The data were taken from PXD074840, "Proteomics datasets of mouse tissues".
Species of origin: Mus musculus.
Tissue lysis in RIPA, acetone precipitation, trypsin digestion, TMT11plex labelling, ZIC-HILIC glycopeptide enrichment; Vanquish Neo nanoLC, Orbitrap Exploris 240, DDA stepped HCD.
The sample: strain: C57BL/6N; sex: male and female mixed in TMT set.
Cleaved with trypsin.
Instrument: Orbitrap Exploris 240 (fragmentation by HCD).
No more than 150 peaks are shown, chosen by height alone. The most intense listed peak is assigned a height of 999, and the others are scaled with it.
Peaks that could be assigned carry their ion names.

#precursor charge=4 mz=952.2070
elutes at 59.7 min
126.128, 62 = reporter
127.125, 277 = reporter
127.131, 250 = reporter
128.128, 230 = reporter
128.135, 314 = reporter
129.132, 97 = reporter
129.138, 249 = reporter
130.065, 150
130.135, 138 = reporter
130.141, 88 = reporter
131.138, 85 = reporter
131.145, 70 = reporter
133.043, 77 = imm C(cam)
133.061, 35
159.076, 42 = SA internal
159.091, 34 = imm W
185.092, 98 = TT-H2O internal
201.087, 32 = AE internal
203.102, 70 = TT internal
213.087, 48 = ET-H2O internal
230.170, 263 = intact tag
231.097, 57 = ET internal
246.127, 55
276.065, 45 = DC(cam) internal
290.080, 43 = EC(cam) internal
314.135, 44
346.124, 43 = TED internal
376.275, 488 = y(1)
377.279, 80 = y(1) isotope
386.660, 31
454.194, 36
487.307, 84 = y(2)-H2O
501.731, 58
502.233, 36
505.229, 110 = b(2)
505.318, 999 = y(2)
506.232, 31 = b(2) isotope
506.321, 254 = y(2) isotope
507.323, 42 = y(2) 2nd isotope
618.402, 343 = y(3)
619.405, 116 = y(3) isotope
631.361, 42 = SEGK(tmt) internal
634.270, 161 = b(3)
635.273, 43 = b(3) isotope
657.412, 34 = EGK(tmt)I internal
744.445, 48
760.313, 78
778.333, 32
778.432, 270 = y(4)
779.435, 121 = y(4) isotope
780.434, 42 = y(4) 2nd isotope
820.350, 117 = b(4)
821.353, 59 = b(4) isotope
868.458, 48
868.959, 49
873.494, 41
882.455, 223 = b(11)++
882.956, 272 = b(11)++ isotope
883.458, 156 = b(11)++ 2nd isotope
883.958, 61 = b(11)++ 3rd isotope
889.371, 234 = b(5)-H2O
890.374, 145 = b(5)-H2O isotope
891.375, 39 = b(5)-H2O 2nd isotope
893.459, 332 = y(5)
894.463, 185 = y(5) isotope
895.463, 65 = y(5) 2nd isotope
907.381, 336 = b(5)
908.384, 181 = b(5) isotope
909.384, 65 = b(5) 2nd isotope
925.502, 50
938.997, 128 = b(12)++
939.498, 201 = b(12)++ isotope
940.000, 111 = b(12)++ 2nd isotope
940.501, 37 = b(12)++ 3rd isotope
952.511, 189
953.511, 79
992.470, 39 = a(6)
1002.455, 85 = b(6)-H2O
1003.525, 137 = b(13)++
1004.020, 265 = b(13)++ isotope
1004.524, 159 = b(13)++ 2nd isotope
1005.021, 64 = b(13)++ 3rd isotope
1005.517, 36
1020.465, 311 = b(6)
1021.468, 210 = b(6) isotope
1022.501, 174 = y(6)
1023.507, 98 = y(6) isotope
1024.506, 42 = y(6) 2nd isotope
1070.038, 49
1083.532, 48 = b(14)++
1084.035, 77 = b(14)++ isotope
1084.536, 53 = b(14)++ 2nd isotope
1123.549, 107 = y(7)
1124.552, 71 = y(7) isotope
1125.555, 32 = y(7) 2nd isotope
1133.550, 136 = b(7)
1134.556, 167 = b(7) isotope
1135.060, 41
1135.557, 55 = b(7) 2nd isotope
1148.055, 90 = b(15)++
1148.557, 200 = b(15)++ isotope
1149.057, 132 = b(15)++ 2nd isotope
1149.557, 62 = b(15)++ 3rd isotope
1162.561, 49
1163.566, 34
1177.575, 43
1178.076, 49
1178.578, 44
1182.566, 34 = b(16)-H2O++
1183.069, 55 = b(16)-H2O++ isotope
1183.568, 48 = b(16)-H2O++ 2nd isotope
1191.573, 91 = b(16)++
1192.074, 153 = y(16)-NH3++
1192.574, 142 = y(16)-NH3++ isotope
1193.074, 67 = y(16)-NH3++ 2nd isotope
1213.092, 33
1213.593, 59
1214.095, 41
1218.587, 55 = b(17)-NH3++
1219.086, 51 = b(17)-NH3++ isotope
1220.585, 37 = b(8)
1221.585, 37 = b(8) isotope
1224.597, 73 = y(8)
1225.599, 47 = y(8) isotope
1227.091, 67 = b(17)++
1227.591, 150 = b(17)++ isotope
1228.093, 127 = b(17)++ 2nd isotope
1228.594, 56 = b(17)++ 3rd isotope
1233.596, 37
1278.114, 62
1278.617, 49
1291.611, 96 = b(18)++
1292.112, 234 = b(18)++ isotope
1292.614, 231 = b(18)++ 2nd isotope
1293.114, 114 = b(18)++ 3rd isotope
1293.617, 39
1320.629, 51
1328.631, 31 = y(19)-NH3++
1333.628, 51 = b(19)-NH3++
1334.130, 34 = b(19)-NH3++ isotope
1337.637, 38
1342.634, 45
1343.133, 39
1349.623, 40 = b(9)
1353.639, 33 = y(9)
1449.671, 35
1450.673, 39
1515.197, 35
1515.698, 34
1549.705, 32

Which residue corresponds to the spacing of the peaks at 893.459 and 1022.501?
That is a gap of 129.042, so it matches glutamate (E) (residue mass 129.043).

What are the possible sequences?
(tmt)-C(cam)DEWSIISEGK(tmt)IEC(cam)ESAETTEDC(cam)IEK(tmt)
Conf.: firm, 99%